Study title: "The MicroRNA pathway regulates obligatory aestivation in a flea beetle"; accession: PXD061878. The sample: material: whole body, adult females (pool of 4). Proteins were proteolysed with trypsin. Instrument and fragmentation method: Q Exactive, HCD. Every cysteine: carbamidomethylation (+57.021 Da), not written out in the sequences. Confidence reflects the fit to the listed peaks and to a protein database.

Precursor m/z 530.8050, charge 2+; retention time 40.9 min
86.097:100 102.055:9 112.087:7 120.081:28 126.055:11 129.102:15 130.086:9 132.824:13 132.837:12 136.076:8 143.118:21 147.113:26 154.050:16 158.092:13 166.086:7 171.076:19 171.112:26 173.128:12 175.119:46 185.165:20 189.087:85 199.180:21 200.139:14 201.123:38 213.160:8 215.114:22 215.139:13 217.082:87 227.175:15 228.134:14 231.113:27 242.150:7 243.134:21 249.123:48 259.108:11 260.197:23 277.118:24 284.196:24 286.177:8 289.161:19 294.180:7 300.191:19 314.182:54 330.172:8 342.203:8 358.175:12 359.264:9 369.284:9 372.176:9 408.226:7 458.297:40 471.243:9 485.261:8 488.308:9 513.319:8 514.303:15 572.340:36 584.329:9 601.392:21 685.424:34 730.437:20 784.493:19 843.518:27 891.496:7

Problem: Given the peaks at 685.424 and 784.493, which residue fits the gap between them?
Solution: For a gap of 99.069, the match is valine (V), with residue mass 99.068.

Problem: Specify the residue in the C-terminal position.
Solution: Lysine, written K.

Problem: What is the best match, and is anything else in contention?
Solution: EFVINPTIK 99%

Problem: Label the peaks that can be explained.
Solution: 86.097 immonium L/I, 102.055 a1, 120.081 immonium F, 129.102 y1-H2O, 130.086 y1-NH3, 147.113 y1, 249.123 a2, 259.108 b2-H2O, 260.197 y2, 277.118 b2, 358.175 b3-H2O, 458.297 y4, 572.340 y5, 685.424 y6, 784.493 y7